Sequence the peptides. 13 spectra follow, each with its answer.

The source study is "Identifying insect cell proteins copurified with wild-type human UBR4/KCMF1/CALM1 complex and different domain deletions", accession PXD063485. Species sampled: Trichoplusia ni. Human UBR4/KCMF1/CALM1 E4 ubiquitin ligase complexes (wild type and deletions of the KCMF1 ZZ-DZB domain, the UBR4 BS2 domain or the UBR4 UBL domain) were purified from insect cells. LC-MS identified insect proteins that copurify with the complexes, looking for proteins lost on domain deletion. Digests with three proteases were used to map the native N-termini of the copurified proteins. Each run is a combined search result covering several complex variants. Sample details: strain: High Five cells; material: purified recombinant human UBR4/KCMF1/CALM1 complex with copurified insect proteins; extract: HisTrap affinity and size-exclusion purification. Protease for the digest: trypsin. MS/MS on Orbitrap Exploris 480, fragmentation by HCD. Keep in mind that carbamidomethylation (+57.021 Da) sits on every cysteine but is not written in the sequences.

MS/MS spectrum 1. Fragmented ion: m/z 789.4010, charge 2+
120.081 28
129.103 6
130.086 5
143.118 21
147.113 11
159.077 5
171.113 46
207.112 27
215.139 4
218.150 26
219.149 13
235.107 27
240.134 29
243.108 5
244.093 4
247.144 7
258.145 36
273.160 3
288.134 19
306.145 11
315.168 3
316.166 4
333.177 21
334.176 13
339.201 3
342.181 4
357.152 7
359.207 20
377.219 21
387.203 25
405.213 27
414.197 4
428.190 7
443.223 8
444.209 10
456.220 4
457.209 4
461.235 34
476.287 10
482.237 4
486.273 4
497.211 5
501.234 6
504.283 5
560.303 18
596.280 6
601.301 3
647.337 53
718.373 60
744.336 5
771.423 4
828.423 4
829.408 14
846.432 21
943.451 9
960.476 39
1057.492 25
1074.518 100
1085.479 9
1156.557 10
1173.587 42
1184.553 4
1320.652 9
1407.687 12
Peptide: VASFVNNQASVQDAK
Probability: 99%
Mods: none; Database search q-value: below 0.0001
Marked peaks: 120.08: immonium F | 129.10: y1-H2O | 130.09: y1-NH3 | 143.12: a2 | 147.11: y1 | 159.08: int(AS) | 171.11: b2 | 207.11: int(SF-CO) | 218.15: y2 | 219.15: int(FV-CO) | 235.11: int(SF) | 240.13: b3-H2O | 243.11: int(NQ) | 244.09: int(QD) | 247.14: int(FV) | 258.15: b3 | 288.13: int(ASF-H2O) | 306.15: int(ASF) | 315.17: y3-H2O | 316.17: int(SFV-H2O) | 333.18: y3 | 334.18: int(SFV) | 357.15: int(NNQ) | 377.22: a4 | 387.20: b4-H2O | 405.21: b4 | 414.20: int(VQDA) | 428.19: int(NNQA) | 443.22: y4-H2O | 444.21: y4-NH3 | 456.22: int(VNNQ) | 461.24: y4 | 476.29: a5 | 486.27: b5-H2O | 504.28: b5 | 560.30: y5 | 601.30: b6-NH3 | 647.34: y6 | 718.37: y7 | 828.42: y8-H2O | 829.41: y8-NH3 | 846.43: y8 | 943.45: y9-NH3 | 960.48: y9 | 1057.49: y10-NH3 | 1074.52: y10 | 1156.56: y11-NH3 | 1173.59: y11 | 1320.65: y12 | 1407.69: y13

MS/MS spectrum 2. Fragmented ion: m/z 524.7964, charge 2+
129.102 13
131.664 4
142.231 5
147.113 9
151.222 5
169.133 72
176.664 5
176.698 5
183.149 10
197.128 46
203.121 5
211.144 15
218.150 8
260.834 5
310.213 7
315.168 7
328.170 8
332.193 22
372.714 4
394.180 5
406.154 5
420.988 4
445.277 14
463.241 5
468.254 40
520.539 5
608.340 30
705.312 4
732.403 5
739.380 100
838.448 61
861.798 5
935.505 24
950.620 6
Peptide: IPVMYLNAK
Probability: 99%
Mods: none; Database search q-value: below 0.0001
Marked peaks: 129.10: y1-H2O | 147.11: y1 | 169.13: int(PV-CO) | 183.15: a2 | 197.13: int(PV) | 211.14: b2 | 218.15: y2 | 310.21: b3 | 315.17: y3-NH3 | 328.17: int(PVM) | 332.19: y3 | 394.18: int(VMY) | 445.28: y4 | 468.25: y8(2+) | 608.34: y5 | 739.38: y6 | 838.45: y7 | 935.51: y8

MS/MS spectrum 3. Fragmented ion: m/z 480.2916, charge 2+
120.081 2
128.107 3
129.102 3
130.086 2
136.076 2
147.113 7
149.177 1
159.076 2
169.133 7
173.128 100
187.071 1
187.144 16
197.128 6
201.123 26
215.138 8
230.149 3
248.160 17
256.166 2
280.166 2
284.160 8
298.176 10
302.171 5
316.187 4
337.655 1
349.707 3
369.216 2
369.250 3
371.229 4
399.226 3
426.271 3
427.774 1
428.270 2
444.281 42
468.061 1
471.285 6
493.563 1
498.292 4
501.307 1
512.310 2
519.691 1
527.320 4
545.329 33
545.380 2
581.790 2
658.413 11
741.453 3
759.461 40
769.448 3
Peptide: SLTITPVTK
Probability: 99%
Mods: none; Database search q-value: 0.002
Marked peaks: 129.10: y1-H2O | 130.09: y1-NH3 | 147.11: y1 | 169.13: int(PV-CO) | 173.13: a2 | 187.14: int(LT-CO) | 197.13: int(PV) | 201.12: b2 | 215.14: int(LT) | 230.15: y2-H2O | 248.16: y2 | 280.17: int(TPV-H2O) | 284.16: b3-H2O | 298.18: int(TPV) | 302.17: b3 | 316.19: int(TIT) | 371.23: y7-H2O(2+) | 399.23: int(TPVT) | 426.27: y4-H2O | 427.77: y8-H2O(2+) | 444.28: y4 | 471.29: parent-H2O(2+) | 498.29: b5-H2O | 527.32: y5-H2O | 545.33: y5 | 658.41: y6 | 741.45: y7-H2O | 759.46: y7

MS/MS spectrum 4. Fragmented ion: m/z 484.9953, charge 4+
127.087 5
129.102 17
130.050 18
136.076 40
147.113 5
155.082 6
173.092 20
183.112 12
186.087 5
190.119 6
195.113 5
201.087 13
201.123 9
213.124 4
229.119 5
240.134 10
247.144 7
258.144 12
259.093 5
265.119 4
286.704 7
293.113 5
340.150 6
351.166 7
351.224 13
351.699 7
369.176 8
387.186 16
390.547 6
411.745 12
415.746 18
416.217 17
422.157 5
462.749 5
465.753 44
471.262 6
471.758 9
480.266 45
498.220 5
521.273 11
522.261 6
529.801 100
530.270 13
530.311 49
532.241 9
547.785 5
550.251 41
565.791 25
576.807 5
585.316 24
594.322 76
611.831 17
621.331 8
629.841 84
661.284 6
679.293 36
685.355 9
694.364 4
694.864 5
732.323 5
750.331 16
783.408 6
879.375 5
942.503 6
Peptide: KEEYEAEVEEERLRK
Probability: 99%
Mods: none; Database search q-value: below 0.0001
Marked peaks: 129.10: y1-H2O | 136.08: immonium Y | 147.11: y1 | 173.09: int(EA-CO) | 201.09: int(EA) | 201.12: int(EV-CO) | 229.12: int(EV) | 240.13: b2-H2O | 258.14: b2 | 259.09: int(EE) | 265.12: int(EY-CO) | 286.70: y4(2+) | 293.11: int(EY) | 340.15: b5(2+) | 351.22: y5(2+) | 369.18: b3-H2O | 387.19: b3 | 415.75: y6(2+) | 422.16: int(EEY) | 471.26: y7-H2O(2+) | 471.76: y7-NH3(2+) | 480.27: y7(2+) | 529.80: y8(2+) | 532.24: b4-H2O | 550.25: b4 | 585.32: y9-H2O(2+) | 594.32: y9(2+) | 621.33: y10-NH3(2+) | 629.84: y10(2+) | 661.28: b5-H2O | 679.29: b5 | 685.36: y11-H2O(2+) | 694.36: y11(2+) | 694.86: y11(2+) iso1 | 732.32: b6-H2O | 750.33: b6 | 879.38: b7 | 942.50: y7-NH3

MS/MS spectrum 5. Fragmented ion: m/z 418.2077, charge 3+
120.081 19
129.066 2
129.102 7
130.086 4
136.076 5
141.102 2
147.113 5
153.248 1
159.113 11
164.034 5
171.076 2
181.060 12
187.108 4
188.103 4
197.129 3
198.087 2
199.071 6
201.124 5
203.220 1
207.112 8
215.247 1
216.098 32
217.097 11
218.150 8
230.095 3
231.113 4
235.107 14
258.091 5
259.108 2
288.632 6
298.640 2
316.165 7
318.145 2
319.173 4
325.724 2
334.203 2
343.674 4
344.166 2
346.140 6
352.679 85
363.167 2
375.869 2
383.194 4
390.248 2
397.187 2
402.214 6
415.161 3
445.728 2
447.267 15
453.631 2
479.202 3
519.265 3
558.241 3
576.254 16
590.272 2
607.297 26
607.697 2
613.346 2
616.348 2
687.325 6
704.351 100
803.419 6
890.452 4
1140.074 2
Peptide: SQFSVPCGSRK
Probability: 99%
Mods: only the fixed ones; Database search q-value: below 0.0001
Marked peaks: 120.08: immonium F | 129.10: y1-H2O | 130.09: y1-NH3 | 147.11: y1 | 159.11: int(SV-CO) | 187.11: int(SV) | 188.10: a2 | 197.13: int(VP) | 198.09: b2-H2O | 199.07: b2-NH3 | 207.11: int(FS-CO) | 216.10: b2 | 217.10: int(FS-H2O) | 230.10: int(PC-CO) | 235.11: int(FS) | 258.09: int(PC) | 343.67: y6-H2O(2+) | 344.17: y6-NH3(2+) | 346.14: b3-NH3 | 352.68: y6(2+) | 363.17: b3 | 390.25: y3 | 402.21: y7(2+) | 445.73: y8(2+) | 447.27: y4 | 519.27: y9(2+) | 558.24: int(PCGSR) | 590.27: y5-NH3 | 607.30: y5 | 687.33: y6-NH3 | 704.35: y6 | 803.42: y7 | 890.45: y8

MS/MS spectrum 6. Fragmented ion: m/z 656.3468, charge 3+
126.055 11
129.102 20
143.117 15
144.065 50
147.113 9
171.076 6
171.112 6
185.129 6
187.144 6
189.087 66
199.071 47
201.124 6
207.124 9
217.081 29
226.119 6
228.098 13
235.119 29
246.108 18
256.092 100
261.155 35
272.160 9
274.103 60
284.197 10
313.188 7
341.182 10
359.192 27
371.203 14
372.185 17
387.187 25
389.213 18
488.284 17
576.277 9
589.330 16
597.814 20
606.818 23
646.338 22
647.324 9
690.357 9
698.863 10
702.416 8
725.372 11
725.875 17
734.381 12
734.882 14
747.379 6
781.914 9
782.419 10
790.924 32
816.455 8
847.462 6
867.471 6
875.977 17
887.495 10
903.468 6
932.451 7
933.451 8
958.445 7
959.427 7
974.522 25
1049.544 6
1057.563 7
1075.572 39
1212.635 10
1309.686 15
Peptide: DTGLLASPHTSANLTVQNK
Probability: 99%
Mods: none; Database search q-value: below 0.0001
Marked peaks: 129.10: y1-H2O | 143.12: int(GL-CO) | 147.11: y1 | 171.11: int(GL) | 185.13: int(LA) | 189.09: a2 | 199.07: b2-H2O | 201.12: int(TV) | 207.12: int(PH-CO) | 217.08: b2 | 235.12: int(PH) | 246.11: a3 | 256.09: b3-H2O | 261.16: y2 | 272.16: int(TGL) | 274.10: b3 | 284.20: int(GLL) | 359.19: a4 | 371.20: y3-H2O | 372.19: y3-NH3 | 387.19: b4 | 389.21: y3 | 488.28: y4 | 589.33: y5 | 597.81: y11-H2O(2+) | 606.82: y11(2+) | 646.34: y12-H2O(2+) | 690.36: y13-NH3(2+) | 698.86: y13(2+) | 702.42: y6 | 725.37: y14-H2O(2+) | 725.88: y14-NH3(2+) | 734.38: y14(2+) | 734.88: y14(2+) iso1 | 781.91: y15-H2O(2+) | 782.42: y15-H2O(2+) iso1 | 790.92: y15(2+) | 816.46: y7 | 847.46: y16(2+) | 867.47: y17-NH3(2+) | 875.98: y17(2+) | 887.50: y8 | 974.52: y9 | 1057.56: y10-H2O | 1075.57: y10 | 1212.64: y11 | 1309.69: y12

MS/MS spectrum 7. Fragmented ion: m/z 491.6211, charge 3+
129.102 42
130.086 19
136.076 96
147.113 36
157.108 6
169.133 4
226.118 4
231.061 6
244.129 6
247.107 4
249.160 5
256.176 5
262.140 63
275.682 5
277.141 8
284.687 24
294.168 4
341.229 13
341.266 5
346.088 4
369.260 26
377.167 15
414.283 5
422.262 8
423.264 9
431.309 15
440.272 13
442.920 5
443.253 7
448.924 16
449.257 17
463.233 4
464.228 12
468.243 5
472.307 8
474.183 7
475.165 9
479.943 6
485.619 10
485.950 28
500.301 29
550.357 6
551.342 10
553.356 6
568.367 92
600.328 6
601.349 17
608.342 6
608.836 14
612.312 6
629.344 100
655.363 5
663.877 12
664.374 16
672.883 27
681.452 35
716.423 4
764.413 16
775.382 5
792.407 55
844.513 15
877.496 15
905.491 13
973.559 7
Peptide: RVLMEYIHRKK
Probability: 99%
Mods: none; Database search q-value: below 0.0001
Marked peaks: 129.10: y1-H2O | 130.09: y1-NH3 | 136.08: immonium Y | 147.11: y1 | 256.18: b2 | 284.69: y4(2+) | 294.17: int(HR) | 341.23: y5(2+) | 341.27: a3 | 369.26: b3 | 414.28: y3-NH3 | 422.26: int(HRK) | 431.31: y3 | 472.31: a4 | 485.62: parent-H2O(3+) | 485.95: parent-NH3(3+) | 500.30: b4 | 550.36: y4-H2O | 551.34: y4-NH3 | 568.37: y4 | 601.35: a5 | 612.31: b5-NH3 | 629.34: b5 | 655.36: b10-NH3(2+) | 663.88: b10(2+) | 664.37: b10(2+) iso1 | 681.45: y5 | 764.41: a6 | 775.38: b6-NH3 | 792.41: b6 | 844.51: y6 | 877.50: a7 | 905.49: b7 | 973.56: y7

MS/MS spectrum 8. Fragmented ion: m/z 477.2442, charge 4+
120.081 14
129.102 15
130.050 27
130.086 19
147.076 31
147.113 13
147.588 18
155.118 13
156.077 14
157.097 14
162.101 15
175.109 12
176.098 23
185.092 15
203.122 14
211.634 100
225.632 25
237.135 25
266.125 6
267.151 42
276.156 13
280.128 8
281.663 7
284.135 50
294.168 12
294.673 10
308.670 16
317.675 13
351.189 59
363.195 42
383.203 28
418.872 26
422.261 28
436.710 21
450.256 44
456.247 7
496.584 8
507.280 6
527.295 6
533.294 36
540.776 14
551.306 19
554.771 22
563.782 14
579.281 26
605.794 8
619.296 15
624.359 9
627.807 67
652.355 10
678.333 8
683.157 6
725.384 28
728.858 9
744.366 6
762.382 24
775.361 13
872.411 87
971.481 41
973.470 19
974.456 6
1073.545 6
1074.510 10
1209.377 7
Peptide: RHGVTTPSDRISTDVHQ
Probability: 99%
Mods: none; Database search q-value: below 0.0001
Marked peaks: 129.10: int(GV-CO) | 130.05: y1-NH3 | 147.08: y1 | 147.59: b2(2+) | 157.10: int(GV) | 176.10: b3(2+) | 185.09: int(PS) | 225.63: b4(2+) | 237.14: int(VH) | 266.13: y2-H2O | 267.15: b5-H2O(2+) | 276.16: b5(2+) | 284.14: y2 | 294.17: b2 | 317.68: b6-H2O(2+) | 351.19: b3 | 383.20: y3 | 418.87: y11(3+) | 422.26: a4 | 450.26: b4 | 533.29: b5-H2O | 551.31: b5 | 579.28: y10(2+) | 619.30: y11-NH3(2+) | 624.36: a6 | 627.81: y11(2+) | 652.36: b6 | 678.33: y12(2+) | 728.86: y13(2+) | 762.38: b14(2+)

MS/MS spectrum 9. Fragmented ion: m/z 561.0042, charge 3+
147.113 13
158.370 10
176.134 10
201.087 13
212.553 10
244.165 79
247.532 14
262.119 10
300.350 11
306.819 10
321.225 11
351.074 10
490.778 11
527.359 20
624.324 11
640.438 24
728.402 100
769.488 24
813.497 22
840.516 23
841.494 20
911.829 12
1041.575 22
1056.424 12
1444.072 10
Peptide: ALRATTNLAELGLLPK
Probability: 90%
Mods: none; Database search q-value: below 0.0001
Marked peaks: 147.11: y1 | 201.09: int(AE) | 244.17: y2 | 527.36: y5 | 640.44: y6 | 728.40: b7 | 769.49: y7 | 813.50: a8 | 840.52: y8 | 841.49: b8 | 1041.58: b10

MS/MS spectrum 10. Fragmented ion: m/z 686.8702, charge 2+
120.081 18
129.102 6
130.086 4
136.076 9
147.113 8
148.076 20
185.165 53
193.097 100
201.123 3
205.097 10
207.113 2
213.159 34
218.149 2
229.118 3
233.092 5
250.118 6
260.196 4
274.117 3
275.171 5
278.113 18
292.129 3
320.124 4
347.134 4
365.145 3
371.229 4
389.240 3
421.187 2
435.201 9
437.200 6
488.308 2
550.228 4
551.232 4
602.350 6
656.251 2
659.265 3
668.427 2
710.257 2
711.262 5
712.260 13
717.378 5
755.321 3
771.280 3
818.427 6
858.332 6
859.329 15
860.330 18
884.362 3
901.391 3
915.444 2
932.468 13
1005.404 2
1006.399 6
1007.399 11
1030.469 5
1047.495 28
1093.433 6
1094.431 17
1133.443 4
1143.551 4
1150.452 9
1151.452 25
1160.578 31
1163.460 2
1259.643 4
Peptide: IVIDNTDNVEIK
Probability: 99%
Mods: none; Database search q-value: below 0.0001
Marked peaks: 129.10: y1-H2O | 130.09: y1-NH3 | 147.11: y1 | 185.17: a2 | 213.16: b2 | 260.20: y2 | 371.23: y3-H2O | 389.24: y3 | 488.31: y4 | 602.35: y5 | 717.38: y6 | 818.43: y7 | 915.44: y8-NH3 | 932.47: y8 | 1030.47: y9-NH3 | 1047.50: y9 | 1143.55: y10-NH3 | 1160.58: y10 | 1259.64: y11

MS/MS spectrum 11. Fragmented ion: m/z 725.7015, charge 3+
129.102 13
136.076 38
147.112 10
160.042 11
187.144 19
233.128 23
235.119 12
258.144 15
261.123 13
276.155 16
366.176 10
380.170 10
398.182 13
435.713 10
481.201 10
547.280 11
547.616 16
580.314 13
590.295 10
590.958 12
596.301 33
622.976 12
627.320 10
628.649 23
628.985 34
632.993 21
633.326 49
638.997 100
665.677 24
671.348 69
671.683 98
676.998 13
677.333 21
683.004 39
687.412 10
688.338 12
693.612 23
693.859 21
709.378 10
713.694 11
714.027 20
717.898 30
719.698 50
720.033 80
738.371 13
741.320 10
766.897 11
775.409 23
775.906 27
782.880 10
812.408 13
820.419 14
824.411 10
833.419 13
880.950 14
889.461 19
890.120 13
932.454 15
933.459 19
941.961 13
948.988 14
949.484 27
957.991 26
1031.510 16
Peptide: YPHIDDYRRAVRELDEK
Probability: 90%
Mods: none; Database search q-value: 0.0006
Marked peaks: 129.10: y1-H2O | 136.08: immonium Y | 147.11: y1 | 233.13: a2 | 258.14: y2-H2O | 261.12: b2 | 276.16: y2 | 366.18: int(HID) | 380.17: b3-H2O | 398.18: b3 | 481.20: int(HIDD) | 639.00: y15(3+) | 671.35: y16(3+) | 671.68: y16(3+) iso1 | 709.38: y11-NH3(2+) | 717.90: y11(2+) | 719.70: parent-H2O(3+) | 720.03: parent-NH3(3+) | 741.32: b6 | 766.90: y12-NH3(2+) | 775.41: y12(2+) | 775.91: y12(2+) iso1 | 824.41: y13-NH3(2+) | 880.95: y14-NH3(2+) | 889.46: y14(2+) | 941.96: b15-NH3(2+) | 948.99: y15-H2O(2+) | 949.48: y15-NH3(2+) | 957.99: y15(2+)

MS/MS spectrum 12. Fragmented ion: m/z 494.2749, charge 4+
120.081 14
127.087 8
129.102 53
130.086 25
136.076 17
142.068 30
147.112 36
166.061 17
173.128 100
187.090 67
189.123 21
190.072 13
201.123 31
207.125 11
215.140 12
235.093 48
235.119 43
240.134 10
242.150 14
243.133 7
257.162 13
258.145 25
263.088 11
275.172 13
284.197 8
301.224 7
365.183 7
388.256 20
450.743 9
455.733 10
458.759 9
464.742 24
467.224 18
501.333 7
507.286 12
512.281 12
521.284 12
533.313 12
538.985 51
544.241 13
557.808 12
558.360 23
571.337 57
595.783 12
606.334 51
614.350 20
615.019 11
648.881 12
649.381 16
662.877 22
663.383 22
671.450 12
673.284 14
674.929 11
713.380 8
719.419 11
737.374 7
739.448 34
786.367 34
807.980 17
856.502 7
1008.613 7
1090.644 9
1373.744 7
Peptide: MMPHELARHSLLGLLQK
Probability: 99%
Mods: none; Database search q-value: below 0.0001
Marked peaks: 129.10: y1-H2O | 130.09: y1-NH3 | 147.11: y1 | 235.09: a2 | 257.16: y2-H2O | 258.15: y2-NH3 | 263.09: b2 | 275.17: y2 | 284.20: int(LLG) | 388.26: y3 | 501.33: y4 | 538.99: y14(3+) | 558.36: y5 | 571.34: y15(3+) | 595.78: b10(2+) | 615.02: y16(3+) | 671.45: y6 | 674.93: y12(2+) | 737.37: b13(2+) | 739.45: y13(2+) | 807.98: y14(2+) | 856.50: y15(2+) | 1008.61: y9

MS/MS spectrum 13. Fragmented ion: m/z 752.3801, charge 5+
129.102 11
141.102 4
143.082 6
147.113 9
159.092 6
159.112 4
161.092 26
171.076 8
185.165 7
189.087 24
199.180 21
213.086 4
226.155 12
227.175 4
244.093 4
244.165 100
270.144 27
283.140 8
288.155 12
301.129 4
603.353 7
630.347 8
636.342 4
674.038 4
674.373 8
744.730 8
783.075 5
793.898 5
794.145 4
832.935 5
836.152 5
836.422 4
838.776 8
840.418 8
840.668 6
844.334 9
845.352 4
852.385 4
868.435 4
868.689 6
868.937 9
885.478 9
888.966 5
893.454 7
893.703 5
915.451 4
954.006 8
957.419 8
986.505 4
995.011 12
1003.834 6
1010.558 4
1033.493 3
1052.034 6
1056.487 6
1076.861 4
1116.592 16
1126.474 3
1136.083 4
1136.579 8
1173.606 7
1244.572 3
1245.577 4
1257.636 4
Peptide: TSVIWYHNENPANPDIHNTVRATLNGNVSLADPK
Probability: 90%
Mods: none; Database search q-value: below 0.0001
Marked peaks: 129.10: y1-H2O | 147.11: y1 | 159.09: immonium W | 161.09: a2 | 171.08: b2-H2O | 189.09: b2 | 213.09: int(PD) | 226.16: y2-H2O | 244.09: int(NE) | 244.17: y2 | 270.14: b3-H2O | 283.14: int(NPA) | 288.16: b3 | 301.13: int(YH) | 630.35: y6 | 636.34: y18(3+) | 674.04: y19(3+) | 674.37: y19(3+) iso1 | 744.73: y21(3+) | 838.78: y24(3+) | 885.48: y17(2+) | 915.45: b24(3+) | 954.01: y18(2+) | 1010.56: y19(2+) | 1116.59: y21(2+) | 1173.61: y22(2+) | 1244.57: b10 | 1245.58: b10 iso1